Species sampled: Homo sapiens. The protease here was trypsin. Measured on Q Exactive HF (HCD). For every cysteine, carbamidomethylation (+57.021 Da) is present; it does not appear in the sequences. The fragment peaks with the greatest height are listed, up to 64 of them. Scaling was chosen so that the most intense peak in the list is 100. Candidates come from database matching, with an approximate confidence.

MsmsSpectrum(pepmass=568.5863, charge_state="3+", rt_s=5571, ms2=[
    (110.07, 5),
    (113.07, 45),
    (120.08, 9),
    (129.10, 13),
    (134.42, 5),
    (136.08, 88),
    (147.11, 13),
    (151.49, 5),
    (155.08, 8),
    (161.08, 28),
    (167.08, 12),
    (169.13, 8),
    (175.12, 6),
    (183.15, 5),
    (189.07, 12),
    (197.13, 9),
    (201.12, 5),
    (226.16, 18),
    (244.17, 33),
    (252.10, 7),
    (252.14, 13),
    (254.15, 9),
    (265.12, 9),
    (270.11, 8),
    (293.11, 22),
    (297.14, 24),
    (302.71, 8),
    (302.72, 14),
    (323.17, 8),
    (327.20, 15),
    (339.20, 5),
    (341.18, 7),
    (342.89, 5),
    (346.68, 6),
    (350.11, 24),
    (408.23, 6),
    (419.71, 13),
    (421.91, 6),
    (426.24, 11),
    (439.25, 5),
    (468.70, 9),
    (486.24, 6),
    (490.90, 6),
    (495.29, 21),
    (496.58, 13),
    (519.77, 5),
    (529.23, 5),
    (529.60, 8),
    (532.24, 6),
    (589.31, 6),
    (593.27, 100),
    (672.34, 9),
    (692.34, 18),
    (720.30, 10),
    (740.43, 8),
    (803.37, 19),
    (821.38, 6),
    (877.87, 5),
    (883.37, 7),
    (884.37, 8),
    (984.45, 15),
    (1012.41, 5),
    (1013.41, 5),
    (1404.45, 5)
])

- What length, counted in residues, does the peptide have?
  Peptide length = 15 residues.

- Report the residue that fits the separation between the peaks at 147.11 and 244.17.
  Observed 97.06, residue mass 97.05, matched to proline (P).

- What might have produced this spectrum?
  GMYDGPVYEVPAT(+79.97)PK (confidence 0.99)

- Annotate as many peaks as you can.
  593.27  y5+
136.08  imm(Y)
244.17  y2+
161.08  a2+
297.14  y5++
350.11  PAT(+79.97) internal
293.11  YE internal
495.29  y5-H3PO4+
803.37  y7-H2O+
226.16  y2-H2O+
692.34  y6+
327.20  y3-H3PO4+
984.45  y8+
129.10  y1-H2O+
147.11  y1+
189.07  b2+
720.30  b7+
254.15  GPV internal
197.13  PV internal
265.12  YE-CO internal
155.08  GP internal
169.13  PV-CO internal
270.11  DGP internal
884.37  b8+ isotope
883.37  b8+
821.38  y7+
346.68  y6++
1013.41  b9+ isotope
1012.41  b9+

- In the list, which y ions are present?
  y1, y2, y5, y6, y7 and y8.

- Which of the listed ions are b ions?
  b2, b7, b8 and b9.